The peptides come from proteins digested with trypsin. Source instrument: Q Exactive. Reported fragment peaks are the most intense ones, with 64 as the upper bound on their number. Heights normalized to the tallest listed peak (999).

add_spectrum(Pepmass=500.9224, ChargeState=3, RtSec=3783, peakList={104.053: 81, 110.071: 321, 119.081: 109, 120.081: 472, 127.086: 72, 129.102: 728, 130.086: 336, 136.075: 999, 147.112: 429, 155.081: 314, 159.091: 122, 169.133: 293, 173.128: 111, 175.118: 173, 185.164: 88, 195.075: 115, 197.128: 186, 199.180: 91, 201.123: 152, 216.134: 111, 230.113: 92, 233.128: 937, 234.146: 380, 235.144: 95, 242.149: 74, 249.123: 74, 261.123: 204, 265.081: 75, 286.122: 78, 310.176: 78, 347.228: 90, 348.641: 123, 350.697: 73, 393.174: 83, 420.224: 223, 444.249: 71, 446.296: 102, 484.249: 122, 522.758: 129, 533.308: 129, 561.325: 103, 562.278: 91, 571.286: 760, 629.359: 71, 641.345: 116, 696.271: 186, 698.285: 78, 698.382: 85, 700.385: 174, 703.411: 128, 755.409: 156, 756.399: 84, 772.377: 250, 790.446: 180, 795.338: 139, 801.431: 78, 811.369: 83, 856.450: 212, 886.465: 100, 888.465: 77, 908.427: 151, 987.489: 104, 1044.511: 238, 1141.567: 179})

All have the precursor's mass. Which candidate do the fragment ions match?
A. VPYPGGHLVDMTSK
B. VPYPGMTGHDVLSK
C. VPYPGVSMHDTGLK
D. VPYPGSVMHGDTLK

Final answer: B, VPYPGMTGHDVLSK.

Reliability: 99%
Peak assignments:
imm(M) 104.05
imm(H) 110.07
int. PG-CO 127.09
y1-H2O 129.10
y1-NH3 130.09
imm(Y) 136.08
y1 147.11
int. PG 155.08
a2 169.13
int. LS-CO 173.13
b2 197.13
int. LS 201.12
y2-H2O 216.13
int. PY-CO 233.13
y2 234.15
int. PY 261.12
int. PGM 286.12
y3 347.23
y4 446.30
y10^2 522.76
y5 561.33
y11-H2O^2 562.28
y11^2 571.29
y6 698.38
y7 755.41
y8 856.45
y9 987.49
y10 1044.51
y11 1141.57